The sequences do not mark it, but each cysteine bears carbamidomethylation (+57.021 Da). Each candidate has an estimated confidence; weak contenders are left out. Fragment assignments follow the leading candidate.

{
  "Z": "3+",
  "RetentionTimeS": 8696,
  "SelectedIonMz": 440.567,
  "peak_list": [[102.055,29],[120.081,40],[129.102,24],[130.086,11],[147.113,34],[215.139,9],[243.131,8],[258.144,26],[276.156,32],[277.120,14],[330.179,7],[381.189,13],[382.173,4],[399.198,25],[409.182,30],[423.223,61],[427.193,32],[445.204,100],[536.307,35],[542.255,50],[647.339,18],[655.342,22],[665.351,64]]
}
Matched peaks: 147.113 y1; 276.156 y2; 423.223 y3; 536.307 y4; 665.351 y5; 330.179 b3; 445.204 b4; 542.255 b5; 655.342 b6; 129.102 y1-H2O; 130.086 y1-NH3; 258.144 y2-H2O; 647.339 y5-H2O; 427.193 b4-H2O; 215.139 internal LE-CO; 243.131 internal LE; 277.120 internal FE; 102.055 immonium E; 120.081 immonium F
Assignment: KNSDPLEIFEK (prob. 99%)
Mods: none
Calculated mass: 1318.6769 Da
Backbone bonds with an ion: 8 of 10
Protein match: Small ribosomal subunit protein uS7 (rpsG, Q88QN9)
Organism: Pseudomonas putida
Observed mass: 1318.679 Da
Residues whose order the peaks leave open: K1-S3

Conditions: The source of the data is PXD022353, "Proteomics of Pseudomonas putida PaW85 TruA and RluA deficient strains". The sample originates from Pseudomonas putida KT2440. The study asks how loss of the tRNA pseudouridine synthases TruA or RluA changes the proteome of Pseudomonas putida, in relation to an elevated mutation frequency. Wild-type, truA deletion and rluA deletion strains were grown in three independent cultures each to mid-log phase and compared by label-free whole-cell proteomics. Experimental condition: strain: PaW85 (KT2440 isogenic); material: whole cells; genotype: rluA deletion; medium: M9 glucose + casamino acids; time: mid-log phase. Protease used: trypsin. Acquisition instrument: LTQ Orbitrap XL.